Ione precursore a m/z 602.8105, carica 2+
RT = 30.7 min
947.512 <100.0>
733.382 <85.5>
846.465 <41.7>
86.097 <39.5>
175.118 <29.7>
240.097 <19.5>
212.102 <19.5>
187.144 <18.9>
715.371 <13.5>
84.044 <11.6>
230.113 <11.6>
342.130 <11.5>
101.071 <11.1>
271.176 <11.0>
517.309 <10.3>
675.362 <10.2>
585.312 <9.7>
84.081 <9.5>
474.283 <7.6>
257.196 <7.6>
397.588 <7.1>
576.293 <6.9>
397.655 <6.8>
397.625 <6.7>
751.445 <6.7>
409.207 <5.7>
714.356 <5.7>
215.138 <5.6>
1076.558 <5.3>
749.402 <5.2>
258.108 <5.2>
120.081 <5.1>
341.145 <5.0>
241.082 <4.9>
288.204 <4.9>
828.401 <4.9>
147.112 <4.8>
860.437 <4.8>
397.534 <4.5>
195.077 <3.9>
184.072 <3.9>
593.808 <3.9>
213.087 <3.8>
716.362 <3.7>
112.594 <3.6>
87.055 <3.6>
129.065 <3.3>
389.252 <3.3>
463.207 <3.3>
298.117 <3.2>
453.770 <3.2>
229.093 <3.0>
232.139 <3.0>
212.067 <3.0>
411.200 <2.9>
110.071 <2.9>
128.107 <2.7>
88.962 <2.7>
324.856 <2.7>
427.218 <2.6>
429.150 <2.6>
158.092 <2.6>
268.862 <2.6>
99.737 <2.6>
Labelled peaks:
- imm(E-H2O), 84.044
- imm(L/I), 86.097
- a1, 101.071
- y1-NH3, 158.092
- y1, 175.118
- internal TL-CO, 187.144
- internal TL, 215.138
- a2, 230.113
- b2-H2O, 240.097
- b2-NH3, 241.082
- b2, 258.108
- y2-NH3, 271.176
- y2, 288.204
- b3-H2O, 341.145
- b3-NH3, 342.130
- y3, 389.252
- y4, 517.309
- precursor-H2O²⁺, 593.808
- y6-H2O, 715.371
- y6-NH3, 716.362
- y6, 733.382
- y7, 846.465
- y8, 947.512
- y9, 1076.558
Top hit: QETLESQTIR
Conf.: 0.99
Chemical formula: C49H85N15O20
Calculated mass: 1203.6095 Da
Mass error: -2.6 ppm
Intensity explained: 69%
Organism: Schistosoma mansoni
Stretches of unproven order: E5-S6

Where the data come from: Species sampled: Schistosoma mansoni. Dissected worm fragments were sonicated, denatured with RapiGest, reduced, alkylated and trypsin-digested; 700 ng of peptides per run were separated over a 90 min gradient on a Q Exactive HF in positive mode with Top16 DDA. Recorded for this sample: material: esophageal fragment of adult worm; time: adult, 45 days after mouse infection. Protein cleavage by trypsin. Instrument of acquisition: Q Exactive HF.